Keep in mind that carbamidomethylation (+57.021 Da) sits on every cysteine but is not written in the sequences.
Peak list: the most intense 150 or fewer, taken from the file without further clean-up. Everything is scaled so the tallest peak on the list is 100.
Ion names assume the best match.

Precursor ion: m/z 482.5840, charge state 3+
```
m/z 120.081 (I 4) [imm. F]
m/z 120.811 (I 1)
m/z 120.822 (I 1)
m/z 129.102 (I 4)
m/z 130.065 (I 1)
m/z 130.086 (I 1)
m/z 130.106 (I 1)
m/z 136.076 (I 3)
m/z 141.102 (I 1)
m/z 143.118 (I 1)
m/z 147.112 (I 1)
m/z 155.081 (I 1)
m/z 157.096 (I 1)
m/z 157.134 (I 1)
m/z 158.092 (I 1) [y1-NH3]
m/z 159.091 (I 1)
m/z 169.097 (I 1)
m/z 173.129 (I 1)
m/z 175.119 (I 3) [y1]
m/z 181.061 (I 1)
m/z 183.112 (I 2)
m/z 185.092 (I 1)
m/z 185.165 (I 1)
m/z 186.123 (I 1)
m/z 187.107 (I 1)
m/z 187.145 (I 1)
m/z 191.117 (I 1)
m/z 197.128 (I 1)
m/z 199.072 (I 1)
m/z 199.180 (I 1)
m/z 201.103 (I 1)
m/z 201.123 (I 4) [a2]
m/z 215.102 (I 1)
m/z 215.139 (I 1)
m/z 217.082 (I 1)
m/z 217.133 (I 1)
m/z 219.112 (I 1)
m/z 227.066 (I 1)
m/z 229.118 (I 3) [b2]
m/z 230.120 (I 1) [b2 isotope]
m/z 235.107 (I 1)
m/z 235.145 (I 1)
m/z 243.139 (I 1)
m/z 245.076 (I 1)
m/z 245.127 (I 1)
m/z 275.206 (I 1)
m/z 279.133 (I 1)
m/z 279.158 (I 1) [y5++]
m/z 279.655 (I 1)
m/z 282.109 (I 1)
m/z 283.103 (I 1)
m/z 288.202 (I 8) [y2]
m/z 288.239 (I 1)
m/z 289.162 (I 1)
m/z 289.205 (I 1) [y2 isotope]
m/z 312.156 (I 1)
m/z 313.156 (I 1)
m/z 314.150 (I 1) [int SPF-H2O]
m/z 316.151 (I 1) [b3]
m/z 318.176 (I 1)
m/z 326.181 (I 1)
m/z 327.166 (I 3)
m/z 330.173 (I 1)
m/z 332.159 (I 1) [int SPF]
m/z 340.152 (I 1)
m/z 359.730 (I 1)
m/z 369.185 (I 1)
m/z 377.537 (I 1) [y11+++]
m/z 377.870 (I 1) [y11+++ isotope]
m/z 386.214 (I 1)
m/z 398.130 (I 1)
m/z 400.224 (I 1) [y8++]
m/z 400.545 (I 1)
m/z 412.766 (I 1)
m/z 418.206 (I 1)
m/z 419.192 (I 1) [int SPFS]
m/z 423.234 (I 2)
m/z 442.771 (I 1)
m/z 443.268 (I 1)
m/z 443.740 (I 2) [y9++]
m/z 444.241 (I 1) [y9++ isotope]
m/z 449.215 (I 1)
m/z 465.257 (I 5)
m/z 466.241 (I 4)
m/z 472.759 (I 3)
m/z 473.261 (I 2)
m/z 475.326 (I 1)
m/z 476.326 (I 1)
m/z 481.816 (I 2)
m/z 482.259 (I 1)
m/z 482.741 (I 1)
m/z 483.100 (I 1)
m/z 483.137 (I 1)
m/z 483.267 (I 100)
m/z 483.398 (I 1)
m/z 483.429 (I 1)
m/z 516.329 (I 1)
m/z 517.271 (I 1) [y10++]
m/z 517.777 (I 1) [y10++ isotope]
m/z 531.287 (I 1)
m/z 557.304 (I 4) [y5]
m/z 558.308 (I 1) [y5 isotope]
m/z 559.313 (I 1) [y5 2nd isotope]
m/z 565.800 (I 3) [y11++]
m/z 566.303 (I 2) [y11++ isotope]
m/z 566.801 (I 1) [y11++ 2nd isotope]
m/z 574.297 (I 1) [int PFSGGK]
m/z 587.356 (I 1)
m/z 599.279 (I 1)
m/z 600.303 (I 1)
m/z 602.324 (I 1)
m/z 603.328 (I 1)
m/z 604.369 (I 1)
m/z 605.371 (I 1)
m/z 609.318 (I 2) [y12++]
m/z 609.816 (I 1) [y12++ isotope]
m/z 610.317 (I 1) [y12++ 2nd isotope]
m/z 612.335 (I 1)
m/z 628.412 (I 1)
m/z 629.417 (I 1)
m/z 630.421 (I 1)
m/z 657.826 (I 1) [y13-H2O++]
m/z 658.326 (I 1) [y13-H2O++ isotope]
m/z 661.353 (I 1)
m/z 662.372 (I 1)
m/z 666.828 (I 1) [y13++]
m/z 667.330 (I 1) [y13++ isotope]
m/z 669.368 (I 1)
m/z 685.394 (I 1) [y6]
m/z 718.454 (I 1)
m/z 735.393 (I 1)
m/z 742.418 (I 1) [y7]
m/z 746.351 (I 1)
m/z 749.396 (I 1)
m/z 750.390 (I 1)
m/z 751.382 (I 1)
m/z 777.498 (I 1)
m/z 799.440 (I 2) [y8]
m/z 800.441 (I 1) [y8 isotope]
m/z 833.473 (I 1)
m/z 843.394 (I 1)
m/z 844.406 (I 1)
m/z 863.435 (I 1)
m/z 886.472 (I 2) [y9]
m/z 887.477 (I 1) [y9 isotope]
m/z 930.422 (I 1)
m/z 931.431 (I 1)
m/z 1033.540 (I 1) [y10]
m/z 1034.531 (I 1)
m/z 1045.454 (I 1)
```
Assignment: LDSPFSGGKPGDLR - 0.99
Theoretical neutral mass: 1444.7310 Da
Error: -0.6 ppm
Matched intensity: 23%
Cleavages seen: 11 of 13
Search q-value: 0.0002
Order taken from the database: P10-D12

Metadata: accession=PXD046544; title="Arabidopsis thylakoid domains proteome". Organism of origin: Arabidopsis thaliana. Proteolysis: trypsin. Setup: Q Exactive, HCD.